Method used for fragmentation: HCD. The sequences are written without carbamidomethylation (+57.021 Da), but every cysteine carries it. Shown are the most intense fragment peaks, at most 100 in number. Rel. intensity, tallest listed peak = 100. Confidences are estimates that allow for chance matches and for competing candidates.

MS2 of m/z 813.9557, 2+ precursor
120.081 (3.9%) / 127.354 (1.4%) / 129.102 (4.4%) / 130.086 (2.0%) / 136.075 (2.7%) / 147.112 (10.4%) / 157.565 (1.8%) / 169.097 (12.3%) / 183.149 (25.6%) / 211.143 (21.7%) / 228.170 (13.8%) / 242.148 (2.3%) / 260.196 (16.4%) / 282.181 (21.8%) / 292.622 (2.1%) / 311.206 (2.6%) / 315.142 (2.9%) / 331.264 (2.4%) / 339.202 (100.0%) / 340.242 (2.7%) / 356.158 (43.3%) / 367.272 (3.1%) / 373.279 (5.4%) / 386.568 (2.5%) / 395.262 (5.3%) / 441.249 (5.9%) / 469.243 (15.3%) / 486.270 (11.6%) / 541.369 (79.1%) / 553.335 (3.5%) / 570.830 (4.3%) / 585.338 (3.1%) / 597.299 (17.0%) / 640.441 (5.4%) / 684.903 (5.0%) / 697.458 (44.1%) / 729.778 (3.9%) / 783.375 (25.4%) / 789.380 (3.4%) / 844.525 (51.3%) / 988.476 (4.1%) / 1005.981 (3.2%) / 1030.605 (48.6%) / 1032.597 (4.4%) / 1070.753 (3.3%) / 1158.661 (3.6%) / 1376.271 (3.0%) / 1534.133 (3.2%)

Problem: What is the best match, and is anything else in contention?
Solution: [Gln->pyro-Glu]-QFPLQWFGVPAILK (confidence 99%)

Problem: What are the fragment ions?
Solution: Imm-F = 120.081 | y1-H2O = 129.102 | y1-NH3 = 130.086 | y1 = 147.112 | internal-PA = 169.097 | internal-PL-CO = 183.149 | internal-PL = 211.143 | internal-LQ = 242.148 | y2 = 260.196 | internal-PAI = 282.181 | internal-QW = 315.142 | internal-PLQ = 339.202 | b3 = 356.158 | y3 = 373.279 | internal-PAIL = 395.262 | a4 = 441.249 | b4 = 469.243 | internal-FPLQ = 486.270 | y5 = 541.369 | b5 = 597.299 | y6 = 640.441 | y12++ = 684.903 | y7 = 697.458 | b6 = 783.375 | y8 = 844.525 | y9 = 1030.605 | y10 = 1158.661

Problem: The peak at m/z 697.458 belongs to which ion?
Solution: The peak at m/z 697.458 is y7: the last 7 residues (GVPAILK), charge 1+.

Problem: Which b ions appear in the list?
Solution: b3, b4, b5 and b6.

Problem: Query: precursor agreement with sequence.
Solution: Error in ppm: -0.1 (calculated m/z 813.9558).

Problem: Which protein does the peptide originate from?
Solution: NAD(P)H dehydrogenase [quinone] 1 (NQO1, P15559), residues 101 to 114.